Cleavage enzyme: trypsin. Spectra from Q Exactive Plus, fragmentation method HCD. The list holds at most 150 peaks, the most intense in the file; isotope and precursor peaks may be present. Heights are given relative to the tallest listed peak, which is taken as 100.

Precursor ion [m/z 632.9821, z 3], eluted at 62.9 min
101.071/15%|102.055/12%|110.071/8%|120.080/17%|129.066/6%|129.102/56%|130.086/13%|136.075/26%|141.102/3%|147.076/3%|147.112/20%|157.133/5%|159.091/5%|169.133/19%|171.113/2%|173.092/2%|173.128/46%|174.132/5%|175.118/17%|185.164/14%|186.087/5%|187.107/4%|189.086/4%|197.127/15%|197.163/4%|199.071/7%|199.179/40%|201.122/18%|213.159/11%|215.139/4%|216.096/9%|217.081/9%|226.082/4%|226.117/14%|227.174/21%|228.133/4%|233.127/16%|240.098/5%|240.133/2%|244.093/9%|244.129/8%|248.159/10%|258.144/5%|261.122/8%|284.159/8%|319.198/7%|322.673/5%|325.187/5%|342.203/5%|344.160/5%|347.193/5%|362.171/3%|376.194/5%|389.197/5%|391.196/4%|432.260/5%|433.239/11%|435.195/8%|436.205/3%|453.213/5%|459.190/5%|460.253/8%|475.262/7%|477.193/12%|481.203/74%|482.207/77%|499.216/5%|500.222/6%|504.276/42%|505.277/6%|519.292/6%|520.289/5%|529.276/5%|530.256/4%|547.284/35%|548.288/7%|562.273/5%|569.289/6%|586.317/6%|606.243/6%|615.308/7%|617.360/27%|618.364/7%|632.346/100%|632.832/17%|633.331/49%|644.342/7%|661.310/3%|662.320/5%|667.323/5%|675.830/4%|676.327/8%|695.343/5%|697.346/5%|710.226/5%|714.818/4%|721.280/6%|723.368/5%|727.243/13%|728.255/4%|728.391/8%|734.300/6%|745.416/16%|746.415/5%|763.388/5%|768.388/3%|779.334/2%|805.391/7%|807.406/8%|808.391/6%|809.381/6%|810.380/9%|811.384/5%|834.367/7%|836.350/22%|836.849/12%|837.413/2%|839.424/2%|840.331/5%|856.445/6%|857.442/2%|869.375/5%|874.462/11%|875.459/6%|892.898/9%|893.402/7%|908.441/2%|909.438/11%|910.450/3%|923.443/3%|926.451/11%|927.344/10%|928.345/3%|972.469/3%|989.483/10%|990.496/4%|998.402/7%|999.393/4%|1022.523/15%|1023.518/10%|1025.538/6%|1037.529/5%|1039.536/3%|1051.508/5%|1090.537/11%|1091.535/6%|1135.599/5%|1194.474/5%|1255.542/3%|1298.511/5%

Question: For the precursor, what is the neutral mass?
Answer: 1895.924 Da, calculated as (m/z − 1.00728) × 3.

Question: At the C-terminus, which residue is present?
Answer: It is lysine (K).

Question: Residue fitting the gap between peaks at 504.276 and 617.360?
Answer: Taking the difference yields 113.084, in agreement with leucine or isoleucine (L/I), residue mass 113.084.

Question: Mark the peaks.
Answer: 147.112 = y1; 248.159 = y2; 319.198 = y3; 433.239 = y4; 504.276 = y5; 617.360 = y6; 745.416 = y7; 874.462 = y8; 989.483 = y9; 1090.537 = y10; 675.830 = y12(2+); 244.129 = b2; 391.196 = b3; 547.284 = b5; 644.342 = b6; 322.673 = b6(2+); 807.406 = b7; 908.441 = b8; 697.346 = b12(2+); 129.102 = y1-H2O; 130.086 = y1-NH3; 728.391 = y7-NH3; 856.445 = y8-H2O; 972.469 = y9-NH3; 667.323 = y12-NH3(2+); 226.117 = b2-H2O; 216.096 = b4-NH3(2+); 529.276 = b5-H2O; 530.256 = b5-NH3; 519.292 = a5; 344.160 = int(PYT-H2O); 362.171 = int(PYT); 432.260 = int(KFGV); 477.193 = int(PYTD); 606.243 = int(PYTDE); 734.300 = int(PYTDEQ); 101.071 = Imm-Q; 102.055 = Imm-E; 120.080 = Imm-F; 136.075 = Imm-Y; 505.277 = y5+i; 548.288 = b5+i; 618.364 = y6+i; 746.415 = y7+i; 857.442 = y8-H2O+i; 875.459 = y8+i; 1091.535 = y10+i

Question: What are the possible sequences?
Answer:
1. DKFGVPYTDEQIANATK, 99%

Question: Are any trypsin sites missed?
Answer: 1 left uncut: after K2.